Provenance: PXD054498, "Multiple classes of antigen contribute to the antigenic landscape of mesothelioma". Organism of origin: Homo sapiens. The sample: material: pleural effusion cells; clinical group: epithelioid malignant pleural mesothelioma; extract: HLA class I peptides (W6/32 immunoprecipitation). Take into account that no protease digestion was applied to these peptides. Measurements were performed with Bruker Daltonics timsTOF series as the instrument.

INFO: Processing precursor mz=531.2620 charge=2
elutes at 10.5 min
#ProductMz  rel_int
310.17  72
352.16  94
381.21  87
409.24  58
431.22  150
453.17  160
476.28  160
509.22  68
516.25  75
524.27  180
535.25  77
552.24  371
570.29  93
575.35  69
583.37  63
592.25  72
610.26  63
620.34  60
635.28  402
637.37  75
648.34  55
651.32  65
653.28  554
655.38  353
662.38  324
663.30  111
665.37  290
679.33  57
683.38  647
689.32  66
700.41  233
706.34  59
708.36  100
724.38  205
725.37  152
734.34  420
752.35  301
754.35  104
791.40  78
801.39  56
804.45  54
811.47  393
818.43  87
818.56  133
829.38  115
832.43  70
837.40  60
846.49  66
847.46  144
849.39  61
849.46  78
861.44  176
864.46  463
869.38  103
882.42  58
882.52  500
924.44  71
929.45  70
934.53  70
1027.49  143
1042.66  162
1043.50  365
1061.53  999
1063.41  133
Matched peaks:
mz,ion
310.17,y2
409.24,y3
724.38,y6
861.44,y7
431.22,y7^2
453.17,b4
552.24,b5
653.28,b6
752.35,b7
635.28,b6-H2O
734.34,b7-H2O
1061.53,precursor
352.16,internal-HDV
725.37,y6 iso1
Proposed peptide: AEHDVTVKY [very strong]
PTMs: none | Molecular formula: C47H72N12O16 | Calculated monoisotopic mass: 1060.5189 Da | Precursor error: -8.9 ppm | Intensity explained: 37% | Cleavages seen: 6 of 8 | Species: Homo sapiens | Precursor neutral mass: 1060.509 Da | Stretches of unproven order: A1-E2, K8-Y9